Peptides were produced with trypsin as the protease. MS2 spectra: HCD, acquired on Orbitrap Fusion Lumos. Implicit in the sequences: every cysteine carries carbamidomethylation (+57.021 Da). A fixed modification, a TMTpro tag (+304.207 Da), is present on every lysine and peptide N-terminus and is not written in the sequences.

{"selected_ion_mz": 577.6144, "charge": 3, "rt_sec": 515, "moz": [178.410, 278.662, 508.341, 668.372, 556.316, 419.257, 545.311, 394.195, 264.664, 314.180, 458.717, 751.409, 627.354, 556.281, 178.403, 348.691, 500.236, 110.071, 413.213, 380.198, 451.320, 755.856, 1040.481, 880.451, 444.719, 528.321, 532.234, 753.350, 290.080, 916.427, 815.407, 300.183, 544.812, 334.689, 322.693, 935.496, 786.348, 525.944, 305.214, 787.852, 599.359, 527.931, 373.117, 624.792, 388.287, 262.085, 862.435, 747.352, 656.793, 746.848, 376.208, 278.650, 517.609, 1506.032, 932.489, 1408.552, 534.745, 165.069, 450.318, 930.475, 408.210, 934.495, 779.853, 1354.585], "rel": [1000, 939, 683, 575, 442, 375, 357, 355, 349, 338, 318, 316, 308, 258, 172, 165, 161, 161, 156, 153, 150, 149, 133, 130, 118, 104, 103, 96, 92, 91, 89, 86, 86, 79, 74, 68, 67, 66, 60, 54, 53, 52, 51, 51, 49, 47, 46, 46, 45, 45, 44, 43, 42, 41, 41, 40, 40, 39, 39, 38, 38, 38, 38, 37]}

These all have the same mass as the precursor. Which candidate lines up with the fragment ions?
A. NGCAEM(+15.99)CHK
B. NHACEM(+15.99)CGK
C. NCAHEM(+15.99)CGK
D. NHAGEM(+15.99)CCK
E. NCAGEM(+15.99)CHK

NHACEM(+15.99)CGK, candidate B. The b and y ions that match come to 3 for A, 16 for B, 12 for C, 7 for D and 3 for E.

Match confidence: 99%
Ions assigned: b_2++ 278.662, y_2 508.341, y_3 668.372, b_2 556.316, b_1 419.257, b_4++ 394.195, b_3++ 314.180, b_5++ 458.717, y_4-CH4SO 751.409, b_3 627.354, precursor-CH4SO+++ 556.281, imm H 110.071, y_1 451.320, y_6-CH4SO 1040.481, y_5-CH4SO 880.451, a_2 528.321, b_6++ 532.234, int CE 290.080, b_5 916.427, y_4 815.407, y_3++ 334.689, tag ion 305.214, a_3 599.359, y_8-CH4SO++ 624.792, int CE-CO 262.085, y_8++ 656.793, y_4-CH4SO++ 376.208, y_4++ 408.210